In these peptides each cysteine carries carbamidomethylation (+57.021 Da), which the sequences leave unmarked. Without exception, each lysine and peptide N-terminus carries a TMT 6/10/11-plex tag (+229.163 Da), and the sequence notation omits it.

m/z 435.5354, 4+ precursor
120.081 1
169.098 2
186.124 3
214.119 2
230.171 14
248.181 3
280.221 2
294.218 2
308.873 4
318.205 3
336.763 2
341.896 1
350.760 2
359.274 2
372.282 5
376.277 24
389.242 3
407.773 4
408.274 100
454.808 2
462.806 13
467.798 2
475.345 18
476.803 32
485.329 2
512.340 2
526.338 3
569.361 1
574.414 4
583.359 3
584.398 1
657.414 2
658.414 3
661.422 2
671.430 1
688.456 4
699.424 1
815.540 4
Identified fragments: y1+ at 376.277, y2+ at 475.345, y3+ at 574.414, y4+ at 688.456, b1++ at 294.218, b2++ at 350.760, b3+ at 815.540, b3++ at 408.274, b4++ at 476.803, b4+++ at 318.205, b5++ at 526.338, b6++ at 583.359, b6+++ at 389.242, y4-NH3+ at 671.430, b4-H2O++ at 467.798, VN-CO internal at 186.124, VN internal at 214.119, whole tag at 230.171
First choice: KLDHVNVVK [very strong]
Calculated monoisotopic mass: 1738.1074 Da; Precursor mass error: +2.9 ppm; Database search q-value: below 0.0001; Source protein: Calcium/calmodulin-dependent protein kinase kinase 1 (Camkk1, Q8VBY2); Observed mass: 1738.112 Da; Stretches of unproven order: none

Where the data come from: Sample species: Mus musculus. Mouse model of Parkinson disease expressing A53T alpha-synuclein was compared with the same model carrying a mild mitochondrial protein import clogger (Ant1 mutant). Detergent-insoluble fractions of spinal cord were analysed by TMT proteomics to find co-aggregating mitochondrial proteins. Conditions of this sample: material: spinal cord, Triton X-100 insoluble fraction; extract: 0.5% Triton X-100 insoluble fraction. Digest: trypsin. The measurements were made on Orbitrap Fusion Lumos.